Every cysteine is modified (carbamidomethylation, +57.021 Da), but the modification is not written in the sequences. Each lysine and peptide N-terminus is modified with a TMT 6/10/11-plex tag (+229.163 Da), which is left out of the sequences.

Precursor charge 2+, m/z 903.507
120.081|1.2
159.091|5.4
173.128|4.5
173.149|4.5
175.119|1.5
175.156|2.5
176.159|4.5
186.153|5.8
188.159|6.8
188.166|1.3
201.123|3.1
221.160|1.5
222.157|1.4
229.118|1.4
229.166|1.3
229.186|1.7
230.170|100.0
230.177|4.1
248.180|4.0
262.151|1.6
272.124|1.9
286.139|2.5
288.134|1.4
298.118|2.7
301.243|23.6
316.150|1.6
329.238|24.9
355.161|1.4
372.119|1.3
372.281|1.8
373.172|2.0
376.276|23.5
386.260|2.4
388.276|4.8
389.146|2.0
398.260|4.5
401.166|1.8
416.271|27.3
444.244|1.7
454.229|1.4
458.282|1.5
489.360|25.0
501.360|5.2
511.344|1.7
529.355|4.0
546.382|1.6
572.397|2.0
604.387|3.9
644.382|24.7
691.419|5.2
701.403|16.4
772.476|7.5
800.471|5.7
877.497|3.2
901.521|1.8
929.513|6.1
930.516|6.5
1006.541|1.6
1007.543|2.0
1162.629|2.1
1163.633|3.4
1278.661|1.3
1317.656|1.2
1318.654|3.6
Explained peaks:
- y1, 376.276
- y2, 489.360
- y3, 604.387
- y4, 691.419
- y5, 877.497
- y6, 1006.541
- y8, 1162.629
- b1, 329.238
- b2, 416.271
- b3, 529.355
- b4, 644.382
- b5, 701.403
- b6, 800.471
- b7, 929.513
- b10, 1317.656
- b2-18, 398.260
- b3-18, 511.344
- a1, 301.243
- a2, 388.276
- a3, 501.360
- a6, 772.476
- a7, 901.521
- internal SI-28, 173.128
- internal SI, 201.123
- internal ID, 229.118
- internal DGV, 272.124
- internal IDG, 286.139
- internal SID, 316.150
- internal SIDG, 373.172
- internal WSD, 389.146
- internal DGVE, 401.166
- immonium W, 159.091
- whole tag, 230.170
- b7 isotope, 930.516
- y6 isotope, 1007.543
Shortlist: {"VSIDGVEWSDIK": "99%"}
PTMs: only the fixed ones | Elemental formula: C76[13C]8H134N16[15N]2O25 | Backbone bonds with an ion: 11 of 11 | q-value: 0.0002 | From protein: Phosphofurin acidic cluster sorting protein 1 (Pacs1, O88588) | Location: 924-935 | Species: Rattus norvegicus | Residues the ladder does not order: none

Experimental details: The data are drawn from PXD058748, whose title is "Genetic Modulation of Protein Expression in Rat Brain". The sample was sourced from Rattus norvegicus. Sample details: material: whole brain. Peptides were generated by digestion with trypsin. Instrument used: Orbitrap Fusion. Fragmentation used: HCD.